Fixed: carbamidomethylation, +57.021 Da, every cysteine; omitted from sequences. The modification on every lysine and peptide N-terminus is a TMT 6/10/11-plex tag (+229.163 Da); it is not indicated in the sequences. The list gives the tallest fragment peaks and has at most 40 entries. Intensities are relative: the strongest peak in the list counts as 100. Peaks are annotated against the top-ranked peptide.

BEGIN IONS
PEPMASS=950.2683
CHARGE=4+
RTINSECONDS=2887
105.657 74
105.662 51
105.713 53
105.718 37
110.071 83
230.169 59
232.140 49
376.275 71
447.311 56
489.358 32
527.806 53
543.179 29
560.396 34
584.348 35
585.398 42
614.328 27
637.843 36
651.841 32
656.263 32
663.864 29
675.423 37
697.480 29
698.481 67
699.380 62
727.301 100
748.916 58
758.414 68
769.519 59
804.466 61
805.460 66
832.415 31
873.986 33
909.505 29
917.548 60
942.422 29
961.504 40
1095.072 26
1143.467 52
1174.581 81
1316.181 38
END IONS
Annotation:
mz,ion
376.28,y1
447.31,y2
560.40,y3
675.42,y4
804.47,y5
917.55,y6
527.81,y7(2+)
584.35,y8(2+)
1095.07,y18(2+)
614.33,b9(2+)
663.86,b10(2+)
699.38,b11(2+)
748.92,b12(2+)
805.46,b13(2+)
873.99,b14(2+)
909.51,b15(2+)
1316.18,b23(2+)
110.07,immonium H
230.17,whole tag
Peptide call: RDTIPASEQVAVLHAVNEGALDDIHLEDIAK
Certainty: very high
Formula: C160[13C]8H275N43[15N]2O54
Calculated monoisotopic mass: 3797.0365 Da
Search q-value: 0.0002
From protein: ATP synthase subunit alpha (atpA, A0A6P1ZCJ8)
Position in protein: 437-467
Neutral mass: 3797.044 Da
Residues whose order the peaks leave open: R1-Q9, V16-D23

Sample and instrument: This sample is of Oceanidesulfovibrio marinus origin. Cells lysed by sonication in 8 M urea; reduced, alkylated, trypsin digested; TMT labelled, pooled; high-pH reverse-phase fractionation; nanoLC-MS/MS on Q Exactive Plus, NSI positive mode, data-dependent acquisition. Sample details: run type: fraction series; strain: CS1; material: cells. The peptides result from digestion with trypsin. Instrument: Q Exactive Plus; fragmentation: HCD.